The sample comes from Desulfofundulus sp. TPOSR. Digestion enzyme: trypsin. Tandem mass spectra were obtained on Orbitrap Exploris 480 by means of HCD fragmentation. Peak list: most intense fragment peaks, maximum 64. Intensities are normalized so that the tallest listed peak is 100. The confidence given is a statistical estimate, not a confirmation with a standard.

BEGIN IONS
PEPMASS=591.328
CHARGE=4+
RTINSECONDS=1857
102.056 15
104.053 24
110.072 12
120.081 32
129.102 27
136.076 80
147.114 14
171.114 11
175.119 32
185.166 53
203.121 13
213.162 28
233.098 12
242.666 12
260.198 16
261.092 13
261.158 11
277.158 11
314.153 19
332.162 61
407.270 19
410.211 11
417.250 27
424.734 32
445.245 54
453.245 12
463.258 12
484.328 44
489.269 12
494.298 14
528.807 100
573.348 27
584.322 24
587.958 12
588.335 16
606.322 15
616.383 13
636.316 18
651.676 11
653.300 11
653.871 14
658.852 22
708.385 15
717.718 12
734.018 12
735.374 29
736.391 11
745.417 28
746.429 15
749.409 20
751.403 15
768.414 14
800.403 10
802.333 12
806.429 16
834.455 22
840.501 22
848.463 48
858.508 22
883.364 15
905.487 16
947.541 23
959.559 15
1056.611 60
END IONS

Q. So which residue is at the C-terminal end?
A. Arginine (R)

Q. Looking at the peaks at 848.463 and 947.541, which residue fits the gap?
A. Difference 99.078, in line with valine (V) (residue mass 99.068).

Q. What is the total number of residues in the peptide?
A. 21 amino acid residues.

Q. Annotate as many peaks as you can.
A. 175.119 y1 | 616.383 y5 | 745.417 y6 | 858.508 y7 | 959.559 y8 | 1056.611 y9 | 528.807 y9 2+ | 658.852 y11 2+ | 708.385 y12 2+ | 213.162 b2 | 848.463 b8 | 424.734 b8 2+ | 947.541 b9 | 840.501 y7-H2O | 584.322 y10-H2O 2+ | 749.409 y13-NH3 2+ | 185.166 a2 | 233.098 internal-ME-CO | 261.092 internal-ME | 102.056 immonium E | 104.053 immonium M | 110.072 immonium H

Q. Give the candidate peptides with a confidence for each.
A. VIVVHGDQVVMEPTLEEALKR
How sure: confident
Next best: none

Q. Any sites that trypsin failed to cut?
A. 1 found, after K20.

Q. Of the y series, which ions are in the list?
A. y1, y5, y6, y7, y8, y9, y11 and y12.